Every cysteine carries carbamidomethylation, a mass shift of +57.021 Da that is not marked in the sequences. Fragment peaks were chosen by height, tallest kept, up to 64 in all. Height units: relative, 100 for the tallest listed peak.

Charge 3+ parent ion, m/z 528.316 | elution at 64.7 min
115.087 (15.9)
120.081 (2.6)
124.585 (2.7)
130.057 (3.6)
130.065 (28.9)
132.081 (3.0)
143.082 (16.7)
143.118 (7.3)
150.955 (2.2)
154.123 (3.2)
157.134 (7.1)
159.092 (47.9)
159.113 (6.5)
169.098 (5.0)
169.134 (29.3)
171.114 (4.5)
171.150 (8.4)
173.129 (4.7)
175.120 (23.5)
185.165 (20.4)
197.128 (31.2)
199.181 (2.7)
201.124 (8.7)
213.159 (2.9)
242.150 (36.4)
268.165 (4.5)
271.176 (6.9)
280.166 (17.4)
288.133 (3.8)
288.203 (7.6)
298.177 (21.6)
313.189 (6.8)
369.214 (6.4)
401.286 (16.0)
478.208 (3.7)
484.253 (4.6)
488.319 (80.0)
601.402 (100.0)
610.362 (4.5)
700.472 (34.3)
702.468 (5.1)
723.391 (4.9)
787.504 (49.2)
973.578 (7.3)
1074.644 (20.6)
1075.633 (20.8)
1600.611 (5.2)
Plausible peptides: {"AAVAPVTWSVISLLR": "almost certain"}
PTMs: none
Molecular formula: C74H123N19O19
Protein's organism: Homo sapiens
Precursor neutral mass: 1581.926 Da
Order not fixed by the main ion series: P5-V6
Peaks accounted for:
- a(2), 115.087
- b(2), 143.082
- AV-CO internal, 143.118
- imm W, 159.092
- AP internal, 169.098
- PV-CO internal, 169.134
- AV internal, 171.114
- VT-CO internal, 173.129
- y(1), 175.120
- VI-CO internal, 185.165
- PV internal, 197.128
- VT internal, 201.124
- VI internal, 213.159
- b(3), 242.150
- VAP internal, 268.165
- y(2)-NH3, 271.176
- PVT-H2O internal, 280.166
- TW internal, 288.133
- y(2), 288.203
- PVT internal, 298.177
- b(4), 313.189
- APVT internal, 369.214
- y(3), 401.286
- PVTW internal, 484.253
- y(4), 488.319
- y(5), 601.402
- b(7), 610.362
- y(6), 700.472
- y(7), 787.504
- y(8), 973.578
- y(9), 1074.644

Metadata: The material is from Homo sapiens. Experimental condition: material: extracellular vesicles from monocyte-derived macrophages. The digest was prepared with trypsin. The method of fragmentation was HCD.